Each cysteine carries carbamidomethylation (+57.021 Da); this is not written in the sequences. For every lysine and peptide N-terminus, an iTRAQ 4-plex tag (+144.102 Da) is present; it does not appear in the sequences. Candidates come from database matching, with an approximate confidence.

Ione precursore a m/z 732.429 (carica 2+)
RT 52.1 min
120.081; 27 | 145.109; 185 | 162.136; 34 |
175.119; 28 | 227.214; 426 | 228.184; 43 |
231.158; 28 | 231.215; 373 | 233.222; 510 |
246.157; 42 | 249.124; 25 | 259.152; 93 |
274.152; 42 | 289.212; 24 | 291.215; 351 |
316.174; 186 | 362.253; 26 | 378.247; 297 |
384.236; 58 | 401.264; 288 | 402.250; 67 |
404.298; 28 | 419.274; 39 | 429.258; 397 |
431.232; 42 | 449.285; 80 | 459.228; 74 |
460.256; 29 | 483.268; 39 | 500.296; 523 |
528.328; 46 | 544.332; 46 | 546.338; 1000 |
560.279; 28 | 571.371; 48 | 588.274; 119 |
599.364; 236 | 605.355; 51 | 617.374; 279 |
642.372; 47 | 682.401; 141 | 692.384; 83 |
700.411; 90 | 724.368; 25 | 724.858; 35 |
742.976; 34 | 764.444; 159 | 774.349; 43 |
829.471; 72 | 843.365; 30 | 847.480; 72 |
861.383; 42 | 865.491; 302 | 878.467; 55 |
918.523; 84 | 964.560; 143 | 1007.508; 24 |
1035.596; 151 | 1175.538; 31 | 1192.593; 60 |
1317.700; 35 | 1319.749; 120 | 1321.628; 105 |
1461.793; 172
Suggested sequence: NGIAVTFAPASK
ID confidence: 99%
Monoisotopic mass: 1462.8387 Da; Share of listed intensity explained: 64%; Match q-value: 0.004; Residues the ladder does not order: none
Labelled peaks:
Imm-F 120.081
tag ion 145.109
a1+ 231.158
internal TF 249.124
b1+ 259.152
y1+ 291.215
b2+ 316.174
y2+ 378.247
a3+ 401.264
b3+ 429.258
y3+ 449.285
b4-NH3+ 483.268
b4+ 500.296
y4-H2O+ 528.328
y4+ 546.338
a5+ 571.371
b5+ 599.364
y5+ 617.374
b6-H2O+ 682.401
b6+ 700.411
y6+ 764.444
b7-H2O+ 829.471
b7+ 847.480
y7+ 865.491
b8+ 918.523
y8+ 964.560
y9+ 1035.596

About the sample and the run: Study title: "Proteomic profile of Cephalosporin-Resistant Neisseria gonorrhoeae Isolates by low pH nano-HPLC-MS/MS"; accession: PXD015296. The origin of the sample is Neisseria gonorrhoeae. Cells grown 20 h on GC agar, lysed in urea/SDS with sonication, reduced, alkylated, acetone-precipitated, trypsin-digested, iTRAQ 4plex labelled and pooled; high-pH RP fractionation into 12 fractions; nano-LC C18 on Q Exactive. Experimental condition: material: cells; medium: GC agar; time: 20 h growth; extract: whole-cell lysate, tryptic peptides; itraq channels: reference strain ATCC 49226 (114) and three cephalosporin-resistant clinical isolates (115, 116, 117). Protein cleavage by trypsin. Instrument = Q Exactive.